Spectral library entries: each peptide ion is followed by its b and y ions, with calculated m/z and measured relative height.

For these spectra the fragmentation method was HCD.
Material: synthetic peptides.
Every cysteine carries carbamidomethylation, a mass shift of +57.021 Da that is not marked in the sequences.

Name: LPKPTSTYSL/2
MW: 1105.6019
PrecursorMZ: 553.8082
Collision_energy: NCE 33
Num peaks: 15
132.102 456 y1
211.144 95 b2
219.134 999 y2
339.239 110 b3
382.197 38 y3
488.261 77 b9^2
497.266 111 y9^2
537.340 45 b5
624.372 61 b6
725.419 359 b7
768.377 126 y7
888.483 521 b8
896.472 129 y8
975.515 226 b9
993.525 226 y9

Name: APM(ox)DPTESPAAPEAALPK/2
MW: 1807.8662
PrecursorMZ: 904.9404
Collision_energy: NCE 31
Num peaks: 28
147.113 82 y1
169.097 105 b2
244.166 999 y2
316.133 48 b3
357.250 124 y3
428.287 67 y4
431.159 549 b4
499.324 84 y5
528.212 29 b5
629.260 23 b6
689.864 108 y14^2
725.419 307 y7
758.303 97 b7
796.456 73 y8
845.335 117 b8
867.493 31 y9
869.422 148 y17^2
964.546 427 y10
1013.424 80 b10
1051.578 254 y11
1084.462 223 b11
1180.621 58 y12
1281.668 53 y13
1378.721 293 y14
1452.631 44 b15
1493.748 79 y15
1565.715 48 b16
1640.784 21 y16

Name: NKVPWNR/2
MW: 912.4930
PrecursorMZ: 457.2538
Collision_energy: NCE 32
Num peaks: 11
175.119 31 y1
243.145 179 b2
286.651 38 y4^2
289.162 14 y2
336.185 1 y5^2
342.214 212 b3
400.232 10 y6^2
475.241 18 y3
572.294 999 y4
671.362 284 y5
799.457 5 y6